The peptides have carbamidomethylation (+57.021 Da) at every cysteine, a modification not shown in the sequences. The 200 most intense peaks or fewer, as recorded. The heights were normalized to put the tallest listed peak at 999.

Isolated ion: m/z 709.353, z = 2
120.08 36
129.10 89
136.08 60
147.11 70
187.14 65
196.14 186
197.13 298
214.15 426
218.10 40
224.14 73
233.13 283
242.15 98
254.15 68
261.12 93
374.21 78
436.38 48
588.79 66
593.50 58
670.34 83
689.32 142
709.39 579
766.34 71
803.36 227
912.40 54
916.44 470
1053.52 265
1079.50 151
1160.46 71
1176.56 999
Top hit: QLPYLNYDYTK
How sure: 99%
Mods: none
Elemental formula: C67H96N14O20
Intensity explained: 65%
Cleavages seen: 6 of 10
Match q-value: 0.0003
Measured neutral mass: 1416.691 Da
Matched peaks: 1176.56 (y9); 916.44 (y7); 214.15 (a2); 233.13 (internal-PY-CO); 803.36 (y6); 1079.50 (y8); 689.32 (y5); 242.15 (b2); 261.12 (internal-PY); 129.10 (y1-H2O); 374.21 (internal-LPY); 224.14 (b2-H2O); 766.34 (internal-PYLNYD); 147.11 (y1); 588.79 (y9²⁺); 136.08 (immonium Y)

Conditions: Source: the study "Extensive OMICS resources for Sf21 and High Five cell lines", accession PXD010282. Species in the dataset: Spodoptera frugiperda and Trichoplusia ni. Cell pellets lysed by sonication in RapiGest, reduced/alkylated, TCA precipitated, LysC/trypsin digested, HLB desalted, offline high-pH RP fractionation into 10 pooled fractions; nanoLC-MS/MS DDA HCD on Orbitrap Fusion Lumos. Recorded for this sample: strain: High Five; material: cells; extract: tryptic peptides, high pH reversed-phase prefractionated; method: MaxQuant Andromeda peak list, HCD FTMS. Enzyme used for proteolysis: trypsin. Where isotope peaks gave a fragment's charge, it was converted to its singly charged m/z.